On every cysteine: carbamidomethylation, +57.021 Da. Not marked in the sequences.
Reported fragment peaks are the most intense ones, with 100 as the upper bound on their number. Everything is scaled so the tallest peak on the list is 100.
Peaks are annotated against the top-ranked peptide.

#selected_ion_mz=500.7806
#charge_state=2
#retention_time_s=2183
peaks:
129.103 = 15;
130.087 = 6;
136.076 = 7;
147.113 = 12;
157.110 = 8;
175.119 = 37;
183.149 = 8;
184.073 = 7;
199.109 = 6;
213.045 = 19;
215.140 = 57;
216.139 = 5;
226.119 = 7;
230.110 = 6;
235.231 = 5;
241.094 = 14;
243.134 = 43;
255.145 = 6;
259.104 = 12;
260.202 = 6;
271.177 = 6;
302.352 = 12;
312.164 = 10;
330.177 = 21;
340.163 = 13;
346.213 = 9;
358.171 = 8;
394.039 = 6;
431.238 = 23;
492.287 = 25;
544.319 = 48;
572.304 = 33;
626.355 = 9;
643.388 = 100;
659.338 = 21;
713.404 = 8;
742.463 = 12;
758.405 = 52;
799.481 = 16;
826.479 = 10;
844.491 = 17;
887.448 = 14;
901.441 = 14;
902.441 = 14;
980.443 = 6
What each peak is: y1-H2O 157.110; y1 175.119; b3-H2O 184.073; b4-H2O 241.094; b4 259.104; a5 330.177; b5-H2O 340.163; b5 358.171; y3 431.238; y4 544.319; y5-NH3 626.355; y5 643.388; y6 742.463; y7 799.481
Candidates, best first:
#1 GGSGVVLQQR (prob. 99%)
Mods: none; Calculated mass: 999.5461 Da; Intensity explained: 41%; Organism: Saccharomyces cerevisiae; Measured neutral mass: 999.547 Da; Order not fixed by the main ion series: G1-S3
Probable co-eluting peptide: IEVSPEAQK (2+), giving y1 147.113; b2 243.134; y5 572.304; y6 659.338; y7 758.405; y8 887.448

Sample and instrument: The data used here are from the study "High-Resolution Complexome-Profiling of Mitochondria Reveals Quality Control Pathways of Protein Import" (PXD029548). Sample source (organism): Saccharomyces cerevisiae. Digestion of the proteins employed trypsin. The peptides were measured on Orbitrap Exploris 480.